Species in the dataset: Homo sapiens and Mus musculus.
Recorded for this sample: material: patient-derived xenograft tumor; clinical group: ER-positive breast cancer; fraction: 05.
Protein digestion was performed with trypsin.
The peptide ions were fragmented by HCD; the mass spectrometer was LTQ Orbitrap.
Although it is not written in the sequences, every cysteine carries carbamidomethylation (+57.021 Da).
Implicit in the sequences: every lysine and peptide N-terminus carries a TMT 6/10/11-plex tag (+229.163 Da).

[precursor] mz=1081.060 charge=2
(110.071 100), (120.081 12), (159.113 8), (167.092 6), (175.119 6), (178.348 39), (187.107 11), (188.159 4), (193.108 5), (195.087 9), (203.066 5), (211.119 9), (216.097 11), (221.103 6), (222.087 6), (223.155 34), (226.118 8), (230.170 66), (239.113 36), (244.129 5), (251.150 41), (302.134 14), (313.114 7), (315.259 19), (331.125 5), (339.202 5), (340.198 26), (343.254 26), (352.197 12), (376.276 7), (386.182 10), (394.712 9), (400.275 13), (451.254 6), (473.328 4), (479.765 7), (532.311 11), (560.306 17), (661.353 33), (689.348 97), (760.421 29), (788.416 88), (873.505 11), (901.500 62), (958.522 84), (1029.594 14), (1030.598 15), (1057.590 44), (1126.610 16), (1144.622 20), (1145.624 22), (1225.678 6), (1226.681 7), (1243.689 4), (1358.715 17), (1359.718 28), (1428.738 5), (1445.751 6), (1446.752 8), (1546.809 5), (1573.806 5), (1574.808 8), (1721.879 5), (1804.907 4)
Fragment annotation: 340.198 is y3, 343.254 is b1, 400.275 is b2, 560.306 is b3, 689.348 is b4, 788.416 is b5, 901.500 is b6, 958.522 is b7, 1057.590 is b8, 1144.622 is b9, 1243.689 is b10, 1358.715 is b11, 1445.751 is b12, 1573.806 is b13, 1126.610 is b9-H2O, 1225.678 is b10-H2O, 1804.907 is b15-NH3, 315.259 is a1, 532.311 is a3, 661.353 is a4, 760.421 is a5, 873.505 is a6, 1029.594 is a8, 159.113 is VS-CO internal, 187.107 is VS internal, 203.066 is DS internal, 211.119 is TH-CO internal, 216.097 is SQ internal, 221.103 is TH-H2O internal, 223.155 is HL-CO internal, 226.118 is GVS-H2O internal, 239.113 is TH internal, 244.129 is GVS internal, 251.150 is HL internal, 302.134 is SVD internal, 313.114 is DSQ-H2O internal, 331.125 is DSQ internal, 352.197 is THL internal, 386.182 is FTH internal, 110.071 is imm. H, 120.081 is imm. F, 230.170 is intact tag, 1030.598 is a8 isotope, 1145.624 is b9 isotope, 1226.681 is b10-H2O isotope, 1446.752 is b12 isotope, 1574.808 is b13 isotope
What it could be:
1. LGCEVLGVSVDSQFTHLA (confidence 0.99)
Molecular formula: C92[13C]4H154N23[15N]O30S
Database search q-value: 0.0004